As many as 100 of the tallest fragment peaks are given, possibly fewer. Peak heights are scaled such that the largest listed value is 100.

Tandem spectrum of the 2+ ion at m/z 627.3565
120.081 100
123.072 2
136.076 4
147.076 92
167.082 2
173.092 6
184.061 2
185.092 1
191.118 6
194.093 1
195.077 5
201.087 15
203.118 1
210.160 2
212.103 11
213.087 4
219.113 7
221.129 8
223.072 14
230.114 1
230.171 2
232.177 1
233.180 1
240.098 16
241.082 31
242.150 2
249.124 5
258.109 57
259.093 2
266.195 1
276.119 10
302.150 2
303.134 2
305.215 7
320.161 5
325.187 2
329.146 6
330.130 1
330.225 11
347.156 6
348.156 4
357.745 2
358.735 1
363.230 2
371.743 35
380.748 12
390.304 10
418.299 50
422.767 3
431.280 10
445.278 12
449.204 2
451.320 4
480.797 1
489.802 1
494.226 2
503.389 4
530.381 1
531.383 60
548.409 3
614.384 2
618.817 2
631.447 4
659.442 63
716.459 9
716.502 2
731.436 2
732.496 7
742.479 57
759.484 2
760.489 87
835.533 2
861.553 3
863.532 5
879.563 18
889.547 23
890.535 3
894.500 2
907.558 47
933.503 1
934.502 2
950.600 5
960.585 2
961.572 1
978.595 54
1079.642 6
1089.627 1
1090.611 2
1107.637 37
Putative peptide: [TMTpro]-LIQTFAEQ
Certainty: near certain
PTMs: a TMTpro tag on the N-terminus; Chemical formula: C51[13C]7H93N11[15N]2O17; Explained intensity: 80%; Bonds covered: 7 of 7; From protein: Uncharacterized aarF domain-containing protein kinase 5 (Adck5, Q80V03); Species: Mus musculus; Residues whose order the peaks leave open: none
Annotation:
- 120.081: Imm-F
- 147.076: y1
- 760.489: b4
- 659.442: b3
- 531.383: b2
- 258.109: y2-H2O
- 742.479: b4-H2O
- 978.595: b6
- 418.299: b1
- 907.558: b5
- 1107.637: b7
- 889.547: b5-H2O
- 879.563: a5
- 201.087: internal AE
- 212.103: internal QT-H2O
- 276.119: y2
- 390.304: a1
- 221.129: internal TF-CO
- 305.215: cleaved tag
- 732.496: a4
- 219.113: internal FA
- 173.092: internal AE-CO
- 1079.642: a7
- 329.146: y3-H2O
- 347.156: y3
- 191.118: internal FA-CO
- 320.161: internal TFA
- 950.600: a6
- 249.124: internal TF
- 348.156: internal FAE
- 631.447: a3
- 503.389: a2
- 890.535: b5-NH3
- 960.585: b6-H2O
- 242.150: internal IQ
- 494.226: y4
- 302.150: internal TFA-H2O
- 259.093: y2-NH3
- 1090.611: b7-NH3
- 449.204: internal TFAE
- 961.572: b6-NH3
- 1089.627: b7-H2O
- 330.130: y3-NH3
- 230.114: internal QT

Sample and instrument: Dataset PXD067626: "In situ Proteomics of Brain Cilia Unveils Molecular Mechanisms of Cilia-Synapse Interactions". The sample derives from Mus musculus. Recorded for this sample: extract: streptavidin-enriched biotinylated proteins; fraction: fraction 6. Protease: trypsin. Ions fragmented via HCD.